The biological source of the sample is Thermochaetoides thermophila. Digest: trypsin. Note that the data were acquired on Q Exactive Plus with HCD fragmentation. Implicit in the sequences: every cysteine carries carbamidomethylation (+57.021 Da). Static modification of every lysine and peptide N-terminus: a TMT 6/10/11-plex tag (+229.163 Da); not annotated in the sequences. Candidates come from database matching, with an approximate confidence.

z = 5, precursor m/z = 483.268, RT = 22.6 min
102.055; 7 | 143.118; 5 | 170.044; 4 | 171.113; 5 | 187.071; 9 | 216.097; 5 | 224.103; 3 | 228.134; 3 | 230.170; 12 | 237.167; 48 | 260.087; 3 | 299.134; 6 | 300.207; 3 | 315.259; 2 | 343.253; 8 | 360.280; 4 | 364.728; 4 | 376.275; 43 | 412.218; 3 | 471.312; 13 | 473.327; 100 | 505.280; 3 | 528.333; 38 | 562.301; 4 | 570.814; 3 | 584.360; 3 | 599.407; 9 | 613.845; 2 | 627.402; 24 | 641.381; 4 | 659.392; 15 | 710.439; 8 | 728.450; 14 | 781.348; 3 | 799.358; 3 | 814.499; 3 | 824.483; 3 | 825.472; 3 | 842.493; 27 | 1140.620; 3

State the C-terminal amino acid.
The residue is lysine (K).

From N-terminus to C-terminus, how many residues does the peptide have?
Residues: 21.

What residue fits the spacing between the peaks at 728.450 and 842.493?
The residue matching the gap of 114.043 is asparagine (N), residue mass 114.043.

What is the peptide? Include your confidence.
LQGVTNPSGGLSDGAGLGEPK
How sure: near certain, 99%

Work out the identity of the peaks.
376.28 y1 | 473.33 y2 | 237.17 y2++ | 659.39 y4 | 343.25 b1 | 471.31 b2 | 528.33 b3 | 627.40 b4 | 728.45 b5 | 842.49 b6 | 1140.62 b10 | 584.36 y3-H2O | 641.38 y4-H2O | 710.44 b5-H2O | 824.48 b6-H2O | 825.47 b6-NH3 | 315.26 a1 | 599.41 a4 | 814.50 a6 | 143.12 GL-CO internal | 171.11 GL internal | 187.07 GE internal | 216.10 TN internal | 228.13 GGL internal | 260.09 SDG internal | 299.13 NPS internal | 412.22 VTNP internal | 102.06 imm. E | 230.17 cleaved tag

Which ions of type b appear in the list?
b1, b2, b3, b4, b5, b6 and b10.

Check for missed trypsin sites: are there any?
Zero missed sites.

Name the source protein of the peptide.
Glucoamylase (CTHT_0002240, G0RZA2, Chaetomium thermophilum), residues 155 to 175.

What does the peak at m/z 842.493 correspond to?
Peak m/z 842.493 -> b6: the first 6 residues (LQGVTN), charge 1+.